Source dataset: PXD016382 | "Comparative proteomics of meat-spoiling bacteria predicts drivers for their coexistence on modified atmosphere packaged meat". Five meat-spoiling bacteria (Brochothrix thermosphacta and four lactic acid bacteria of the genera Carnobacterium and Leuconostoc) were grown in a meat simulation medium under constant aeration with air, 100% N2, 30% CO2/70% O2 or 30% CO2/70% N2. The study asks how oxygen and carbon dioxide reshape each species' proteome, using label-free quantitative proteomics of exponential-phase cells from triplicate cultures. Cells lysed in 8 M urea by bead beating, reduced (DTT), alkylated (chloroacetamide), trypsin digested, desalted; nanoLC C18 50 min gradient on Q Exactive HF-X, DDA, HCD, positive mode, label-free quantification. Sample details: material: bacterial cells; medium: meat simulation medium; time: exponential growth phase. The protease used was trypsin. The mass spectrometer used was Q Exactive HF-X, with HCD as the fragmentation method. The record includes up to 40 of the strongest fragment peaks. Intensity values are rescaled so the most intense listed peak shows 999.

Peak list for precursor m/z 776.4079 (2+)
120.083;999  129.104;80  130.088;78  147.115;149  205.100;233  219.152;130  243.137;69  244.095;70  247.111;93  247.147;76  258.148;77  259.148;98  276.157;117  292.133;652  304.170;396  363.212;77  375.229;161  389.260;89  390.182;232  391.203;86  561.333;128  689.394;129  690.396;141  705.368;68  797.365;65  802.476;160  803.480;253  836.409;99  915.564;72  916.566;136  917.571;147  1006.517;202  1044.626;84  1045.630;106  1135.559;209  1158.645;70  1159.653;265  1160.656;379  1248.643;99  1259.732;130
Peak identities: 120.083 immonium F, 205.100 b2, 304.170 b3, 390.182 y3, 705.368 y6, 836.409 y7, 1006.517 y9, 1135.559 y10, 1248.643 y11
Peptide call: FGVIEGLMTTIHAY
Probability correct: 0.99
Mass error: +13.5 ppm
Share of listed intensity explained: 37%
Source protein: Glyceraldehyde-3-phosphate dehydrogenase (gap, A0A2R7ZY66)
Location: 167-180
Species: Carnobacterium divergens
Observed mass: 1550.801 Da
Cleavage: one end was not made by the enzyme